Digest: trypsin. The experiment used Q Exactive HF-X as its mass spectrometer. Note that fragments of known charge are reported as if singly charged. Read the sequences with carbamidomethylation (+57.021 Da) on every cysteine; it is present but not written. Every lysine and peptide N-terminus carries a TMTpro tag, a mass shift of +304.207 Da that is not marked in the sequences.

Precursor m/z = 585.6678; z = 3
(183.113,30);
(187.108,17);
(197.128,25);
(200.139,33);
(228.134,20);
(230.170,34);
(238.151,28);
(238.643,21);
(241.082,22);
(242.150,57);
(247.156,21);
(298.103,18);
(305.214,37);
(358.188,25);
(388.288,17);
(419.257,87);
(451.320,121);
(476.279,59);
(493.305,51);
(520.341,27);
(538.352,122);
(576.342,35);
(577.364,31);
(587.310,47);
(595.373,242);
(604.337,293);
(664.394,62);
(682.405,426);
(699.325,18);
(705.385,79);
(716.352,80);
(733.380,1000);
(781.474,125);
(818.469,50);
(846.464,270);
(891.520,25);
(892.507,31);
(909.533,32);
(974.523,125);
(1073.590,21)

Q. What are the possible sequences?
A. NGQEIQVSGSK
Conf.: 99%
Also possible: none in contention

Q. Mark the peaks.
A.
  187.108 int. VS
  200.139 int. QV-CO
  228.134 int. QV
  242.150 int. IQ
  305.214 tag ion
  419.257 b1
  451.320 y1
  476.279 b2
  520.341 y2-H2O
  538.352 y2
  577.364 y3-H2O
  587.310 b3-NH3
  595.373 y3
  604.337 b3
  664.394 y4-H2O
  682.405 y4
  705.385 a4
  716.352 b4-NH3
  733.380 b4
  781.474 y5
  818.469 a5
  846.464 b5
  891.520 y6-H2O
  892.507 y6-NH3
  909.533 y6
  974.523 b6
  1073.590 b7

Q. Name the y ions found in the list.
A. y1, y2, y3, y4, y5 and y6.

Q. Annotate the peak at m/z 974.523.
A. Ion b6 is the peak at m/z 974.523: the first 6 residues (NGQEIQ), charge 1+.

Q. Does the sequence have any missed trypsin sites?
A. None present.

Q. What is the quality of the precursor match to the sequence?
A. Theoretical m/z = 585.6679, thus error = -0.2 ppm.